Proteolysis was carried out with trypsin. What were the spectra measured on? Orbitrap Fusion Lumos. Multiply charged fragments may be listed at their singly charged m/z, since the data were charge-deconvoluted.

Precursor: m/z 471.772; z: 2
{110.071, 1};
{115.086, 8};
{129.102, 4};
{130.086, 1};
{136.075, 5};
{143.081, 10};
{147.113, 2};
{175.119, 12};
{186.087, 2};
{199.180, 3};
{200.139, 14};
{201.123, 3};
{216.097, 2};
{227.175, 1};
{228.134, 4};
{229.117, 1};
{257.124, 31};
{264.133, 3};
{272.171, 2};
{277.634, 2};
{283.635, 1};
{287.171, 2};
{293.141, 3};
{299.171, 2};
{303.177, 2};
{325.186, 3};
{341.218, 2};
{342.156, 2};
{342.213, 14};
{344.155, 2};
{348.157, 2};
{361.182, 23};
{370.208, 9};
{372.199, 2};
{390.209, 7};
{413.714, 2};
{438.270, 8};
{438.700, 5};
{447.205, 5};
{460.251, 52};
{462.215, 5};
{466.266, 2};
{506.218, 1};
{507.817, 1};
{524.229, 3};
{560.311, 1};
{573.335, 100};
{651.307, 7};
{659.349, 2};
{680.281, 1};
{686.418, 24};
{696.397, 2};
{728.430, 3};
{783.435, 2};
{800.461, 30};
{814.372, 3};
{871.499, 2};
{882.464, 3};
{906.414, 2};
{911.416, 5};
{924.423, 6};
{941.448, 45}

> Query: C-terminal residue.
Arginine, R.

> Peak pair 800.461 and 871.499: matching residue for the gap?
Here the gap is 71.038, a match for alanine (A) with its residue mass of 71.037.

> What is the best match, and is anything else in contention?
AANILVGER
Estimated confidence: 99%

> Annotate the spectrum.
y(1) 175.12, y(3) 361.18, y(4) 460.25, y(5) 573.34, y(5)(2+) 287.17, y(6) 686.42, y(7) 800.46, y(8) 871.50, b(2) 143.08, b(3) 257.12, b(4) 370.21, y(3)-NH3 344.16, y(7)-NH3 783.44, b(5)-NH3 466.27, a(2) 115.09, a(4) 342.21, AN internal 186.09, IL-CO internal 199.18, NI-CO internal 200.14, IL internal 227.18, NI internal 228.13, ANI internal 299.17, NIL internal 341.22

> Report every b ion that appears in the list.
b2, b3 and b4.

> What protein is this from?
Tyrosine-protein kinase Fgr (FGR, P09769), residues 385 to 393.

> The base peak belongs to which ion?
Assignment for m/z 573.335: y(5), i.e. the last 5 residues (LVGER), charge 1+.